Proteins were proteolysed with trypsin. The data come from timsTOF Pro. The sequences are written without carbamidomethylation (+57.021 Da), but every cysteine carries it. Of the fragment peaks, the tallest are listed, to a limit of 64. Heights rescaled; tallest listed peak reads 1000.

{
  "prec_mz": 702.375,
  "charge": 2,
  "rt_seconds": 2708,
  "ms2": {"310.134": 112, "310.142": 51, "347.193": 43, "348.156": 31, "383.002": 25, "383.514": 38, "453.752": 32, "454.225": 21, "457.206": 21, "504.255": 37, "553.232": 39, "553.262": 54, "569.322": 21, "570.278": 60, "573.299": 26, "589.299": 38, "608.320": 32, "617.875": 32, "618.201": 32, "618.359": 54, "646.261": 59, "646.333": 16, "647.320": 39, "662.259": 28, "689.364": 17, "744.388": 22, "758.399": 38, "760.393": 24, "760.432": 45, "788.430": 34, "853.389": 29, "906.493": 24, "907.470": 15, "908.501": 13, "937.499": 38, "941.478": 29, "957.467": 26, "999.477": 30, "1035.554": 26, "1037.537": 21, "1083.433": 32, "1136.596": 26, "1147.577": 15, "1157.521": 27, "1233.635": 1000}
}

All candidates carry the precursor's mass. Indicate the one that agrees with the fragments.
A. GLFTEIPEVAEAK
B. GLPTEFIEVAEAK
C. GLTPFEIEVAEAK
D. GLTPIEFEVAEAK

Chosen: B (GLPTEFIEVAEAK).

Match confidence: confident, 99%
Marked peaks:
ion	m/z
y11	1233.635
y3	347.193
b7	758.399
y11-H2O(2+)	608.320
y8(2+)	453.752
y9	1035.554
y10	1136.596
y8	906.493
y6	646.333